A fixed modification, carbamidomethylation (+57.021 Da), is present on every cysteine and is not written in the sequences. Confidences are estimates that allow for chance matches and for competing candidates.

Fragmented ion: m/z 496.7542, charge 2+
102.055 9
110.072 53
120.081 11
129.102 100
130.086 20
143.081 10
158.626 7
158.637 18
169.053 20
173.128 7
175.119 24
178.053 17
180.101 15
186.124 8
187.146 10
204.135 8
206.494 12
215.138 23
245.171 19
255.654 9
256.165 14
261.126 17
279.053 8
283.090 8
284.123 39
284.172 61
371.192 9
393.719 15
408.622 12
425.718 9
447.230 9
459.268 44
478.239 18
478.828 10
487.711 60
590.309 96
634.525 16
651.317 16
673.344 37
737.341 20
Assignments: 143.08 is b2+ | 175.12 is y1+ | 256.17 is b3+ | 393.72 is y7-CH4SO++ | 425.72 is y7++ | 459.27 is y4+ | 590.31 is y5+ | 673.34 is y6-CH4SO+ | 737.34 is y6+
Peptide matches:
1. AALM[+15.9949]MGINR, probability 99%
PTMs: oxidation on M4
Monoisotopic mass: 991.4943 Da
Mass error: -0.5 ppm
Explained intensity: 29%
Bonds covered: 5 of 8
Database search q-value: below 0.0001
Protein: DNA-binding protein Fis (fis, P0A6R5)
Position in protein: 77-85
Neutral mass: 991.494 Da
Residues whose order the peaks leave open: G6-N8

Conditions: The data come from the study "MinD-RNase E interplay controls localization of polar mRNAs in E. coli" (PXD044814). Taxon: Escherichia coli. Cleavage enzyme: trypsin. Spectra from Q Exactive Plus. Peaks come from MaxQuant's processed lists, in which most multiply charged fragments are given as 1+.